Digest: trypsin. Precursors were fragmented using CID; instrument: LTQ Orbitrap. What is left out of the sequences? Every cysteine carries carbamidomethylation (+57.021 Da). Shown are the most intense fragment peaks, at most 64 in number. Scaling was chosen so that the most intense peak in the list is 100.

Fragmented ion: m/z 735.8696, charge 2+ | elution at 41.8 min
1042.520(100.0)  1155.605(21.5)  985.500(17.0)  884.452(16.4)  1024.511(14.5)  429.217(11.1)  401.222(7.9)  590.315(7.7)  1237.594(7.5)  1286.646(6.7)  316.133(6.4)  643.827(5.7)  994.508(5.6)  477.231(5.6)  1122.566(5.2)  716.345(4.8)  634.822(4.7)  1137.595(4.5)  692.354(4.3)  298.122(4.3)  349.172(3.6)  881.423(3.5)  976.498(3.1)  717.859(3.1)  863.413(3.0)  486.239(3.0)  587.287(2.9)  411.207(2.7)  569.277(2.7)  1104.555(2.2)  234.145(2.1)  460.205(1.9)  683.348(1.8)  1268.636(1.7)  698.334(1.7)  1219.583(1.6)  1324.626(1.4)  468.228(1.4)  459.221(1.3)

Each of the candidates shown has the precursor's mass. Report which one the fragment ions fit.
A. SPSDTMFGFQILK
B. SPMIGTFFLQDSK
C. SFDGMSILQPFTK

B: SPMIGTFFLQDSK.

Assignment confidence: 0.99
Labelled peaks:
y2 234.145
b3-18 298.122
b3 316.133
y3 349.172
a4 401.222
b4-18 411.207
b4 429.217
y4-18 459.221
y4-17 460.205
b5-18 468.228
y4 477.231
b5 486.239
b6-18 569.277
b6 587.287
y5 590.315
y11-18(2+) 634.822
y11(2+) 643.827
y12-18(2+) 683.348
y12(2+) 692.354
b7-18 716.345
b8-18 863.413
b8 881.423
y7 884.452
b9-18 976.498
y8 985.500
b9 994.508
y9-18 1024.511
y9 1042.520
b10-18 1104.555
b10 1122.566
y10-18 1137.595
y10 1155.605
b11-18 1219.583
b11 1237.594
y11-18 1268.636
y11 1286.646
b12 1324.626